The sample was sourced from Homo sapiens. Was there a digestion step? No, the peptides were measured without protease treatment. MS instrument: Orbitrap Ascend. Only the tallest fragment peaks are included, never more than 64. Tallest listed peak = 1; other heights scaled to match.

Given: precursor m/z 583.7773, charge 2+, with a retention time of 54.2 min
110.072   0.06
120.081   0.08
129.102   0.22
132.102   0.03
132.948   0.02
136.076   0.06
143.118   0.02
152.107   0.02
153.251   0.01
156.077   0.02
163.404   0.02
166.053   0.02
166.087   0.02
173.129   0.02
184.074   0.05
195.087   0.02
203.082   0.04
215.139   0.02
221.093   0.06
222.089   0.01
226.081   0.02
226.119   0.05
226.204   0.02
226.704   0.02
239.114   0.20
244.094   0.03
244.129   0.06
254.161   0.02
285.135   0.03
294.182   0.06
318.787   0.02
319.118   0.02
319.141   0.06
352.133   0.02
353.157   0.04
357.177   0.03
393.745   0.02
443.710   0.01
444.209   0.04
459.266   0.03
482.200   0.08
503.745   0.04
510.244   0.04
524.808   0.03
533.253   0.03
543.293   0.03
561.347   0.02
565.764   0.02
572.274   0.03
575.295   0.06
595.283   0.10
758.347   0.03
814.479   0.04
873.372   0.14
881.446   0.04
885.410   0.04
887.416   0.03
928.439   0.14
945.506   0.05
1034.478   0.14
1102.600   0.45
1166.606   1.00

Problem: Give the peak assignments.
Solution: [(166.087, "y1 +F"), (294.182, "y2 +K"), (572.274, "y4 +YD"), (928.439, "y7 +NEI"), (533.253, "y8++ +H"), (239.114, "b2 +TH"), (353.157, "b3 +N"), (482.200, "b4 +E"), (595.283, "b5 +I"), (758.347, "b6 +Y"), (873.372, "b7 +D"), (357.177, "internal NEI"), (110.072, "H immonium"), (120.081, "F immonium"), (136.076, "Y immonium")]

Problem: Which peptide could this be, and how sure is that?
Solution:
1. THNEIYDKF 0.99